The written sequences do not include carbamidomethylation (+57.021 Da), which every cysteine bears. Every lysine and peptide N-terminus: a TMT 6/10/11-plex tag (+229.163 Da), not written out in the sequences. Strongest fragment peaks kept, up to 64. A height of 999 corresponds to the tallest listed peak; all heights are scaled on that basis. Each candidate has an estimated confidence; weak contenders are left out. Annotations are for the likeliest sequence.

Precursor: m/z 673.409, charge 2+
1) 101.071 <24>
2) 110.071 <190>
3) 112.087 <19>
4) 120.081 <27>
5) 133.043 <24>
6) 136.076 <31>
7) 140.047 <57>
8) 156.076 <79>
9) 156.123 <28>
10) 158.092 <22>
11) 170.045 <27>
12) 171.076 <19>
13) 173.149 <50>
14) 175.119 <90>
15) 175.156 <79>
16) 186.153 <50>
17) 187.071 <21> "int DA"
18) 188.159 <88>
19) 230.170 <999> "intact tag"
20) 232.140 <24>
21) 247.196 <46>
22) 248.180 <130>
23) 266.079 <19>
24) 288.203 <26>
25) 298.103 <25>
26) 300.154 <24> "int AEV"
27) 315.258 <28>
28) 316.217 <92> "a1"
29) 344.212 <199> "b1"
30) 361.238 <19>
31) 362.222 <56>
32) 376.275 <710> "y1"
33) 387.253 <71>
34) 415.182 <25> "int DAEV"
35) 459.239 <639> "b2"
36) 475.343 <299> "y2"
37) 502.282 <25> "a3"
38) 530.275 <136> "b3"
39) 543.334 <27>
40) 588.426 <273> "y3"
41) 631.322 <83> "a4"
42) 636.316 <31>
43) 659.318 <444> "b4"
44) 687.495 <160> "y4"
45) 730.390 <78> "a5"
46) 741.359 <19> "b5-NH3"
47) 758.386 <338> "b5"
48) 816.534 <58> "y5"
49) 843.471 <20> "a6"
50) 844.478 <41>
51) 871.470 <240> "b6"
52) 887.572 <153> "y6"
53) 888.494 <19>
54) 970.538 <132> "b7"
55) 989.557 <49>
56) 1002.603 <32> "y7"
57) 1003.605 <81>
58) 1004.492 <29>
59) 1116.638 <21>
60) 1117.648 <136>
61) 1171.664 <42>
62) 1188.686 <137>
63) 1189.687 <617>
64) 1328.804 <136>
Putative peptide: NDAEVLVK - very high
Monoisotopic mass: 1344.8019 Da
Intensity explained: 66%
Bonds covered: 7 of 7
Taxon: Nematostella vectensis
Precursor neutral mass: 1344.803 Da
Order taken from the database: none

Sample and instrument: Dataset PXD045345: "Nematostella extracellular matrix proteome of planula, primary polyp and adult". Species of origin: Nematostella vectensis. Recorded for this sample: material: decellularized mesoglea (extracellular matrix). Protein cleavage by trypsin. The instrument was Q Exactive.